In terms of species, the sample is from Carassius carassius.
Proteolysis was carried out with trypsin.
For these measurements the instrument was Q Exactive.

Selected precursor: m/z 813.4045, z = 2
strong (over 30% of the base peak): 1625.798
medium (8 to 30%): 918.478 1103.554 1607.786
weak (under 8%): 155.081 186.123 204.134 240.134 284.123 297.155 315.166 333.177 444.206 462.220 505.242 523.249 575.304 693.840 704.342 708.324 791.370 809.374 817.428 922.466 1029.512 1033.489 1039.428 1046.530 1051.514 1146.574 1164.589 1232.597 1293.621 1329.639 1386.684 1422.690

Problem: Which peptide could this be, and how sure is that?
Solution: [Gln->pyro-Glu]-QKGPEGQTLEIEEGK (prob. 0.99)

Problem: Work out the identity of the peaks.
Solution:
int(GP)	155.081
y2-H2O	186.123
y2	204.134
b2	240.134
int(GPE)	284.123
b3	297.155
y3-H2O	315.166
y3	333.177
y4-H2O	444.206
y4	462.220
b5-H2O	505.242
b5	523.249
y5	575.304
y13²⁺	693.840
y6	704.342
b7	708.324
b8-H2O	791.370
b8	809.374
y7	817.428
y8	918.478
b9	922.466
y9-NH3	1029.512
b10-H2O	1033.489
y9	1046.530
b10	1051.514
y10	1103.554
b11-H2O	1146.574
b11	1164.589
y11	1232.597
b12	1293.621
y12	1329.639
y13	1386.684
b13	1422.690
precursor	1625.798

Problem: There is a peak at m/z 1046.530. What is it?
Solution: That peak, m/z 1046.530, is y9: the last 9 residues (QTLEIEEGK), charge 1+.

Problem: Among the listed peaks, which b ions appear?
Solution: b2, b3, b5, b7, b8, b9, b10, b11, b12 and b13.

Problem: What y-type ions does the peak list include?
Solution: y2, y3, y4, y5, y6, y7, y8, y9, y10, y11, y12 and y13.

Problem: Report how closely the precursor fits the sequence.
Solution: The error is 0.0 ppm relative to the theoretical m/z of 813.4045.